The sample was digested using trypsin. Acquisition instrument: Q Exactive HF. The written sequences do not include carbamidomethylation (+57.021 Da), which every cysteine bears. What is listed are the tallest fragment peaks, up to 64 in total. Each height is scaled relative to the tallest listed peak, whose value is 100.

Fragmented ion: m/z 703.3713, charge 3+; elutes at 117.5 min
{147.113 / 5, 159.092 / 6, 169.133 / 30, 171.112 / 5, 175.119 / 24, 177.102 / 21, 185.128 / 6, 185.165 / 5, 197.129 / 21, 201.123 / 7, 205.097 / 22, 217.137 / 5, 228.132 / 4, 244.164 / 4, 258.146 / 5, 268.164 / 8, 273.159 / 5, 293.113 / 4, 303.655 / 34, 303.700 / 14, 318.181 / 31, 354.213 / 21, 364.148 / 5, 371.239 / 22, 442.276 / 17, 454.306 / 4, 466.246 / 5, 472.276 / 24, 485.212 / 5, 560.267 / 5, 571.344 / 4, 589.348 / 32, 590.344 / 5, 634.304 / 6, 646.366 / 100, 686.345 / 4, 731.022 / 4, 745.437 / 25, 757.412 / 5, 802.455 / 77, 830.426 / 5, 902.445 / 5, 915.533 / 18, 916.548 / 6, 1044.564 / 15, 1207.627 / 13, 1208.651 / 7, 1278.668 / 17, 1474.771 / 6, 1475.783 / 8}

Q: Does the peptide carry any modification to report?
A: Nope.

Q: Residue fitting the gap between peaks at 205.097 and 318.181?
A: The gap is 113.084, which matches leucine or isoleucine (L/I), residue mass 113.084.

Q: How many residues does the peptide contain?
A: Number of residues: 20.

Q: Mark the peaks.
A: 175.119: y1 +R; 371.239: y3 +PV; 442.276: y4 +A; 589.348: y5 +F; 646.366: y6 +G; 745.437: y7 +V; 802.455: y8 +G; 915.533: y9 +L; 1044.564: y10 +E; 1207.627: y11 +Y; 1278.668: y12 +A; 205.097: b2 +GF; 318.181: b3 +I; 634.304: b6 +VGC; 830.426: b8 +PV; 354.213: y3-NH3; 177.102: a2; 169.133: internal-PV-CO; 171.112: internal-VA; 197.129: internal-PV; 268.164: internal-PVA; 293.113: internal-YE; 364.148: internal-AYE; 560.267: internal-PVAYE

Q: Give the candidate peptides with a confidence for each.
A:
1. GFIVGCPVAYELGVGFAPVR, probability 0.99

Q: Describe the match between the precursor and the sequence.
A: Using the theoretical m/z of 703.3714, one obtains an error of -0.2 ppm.

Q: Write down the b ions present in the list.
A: b2, b3, b6 and b8.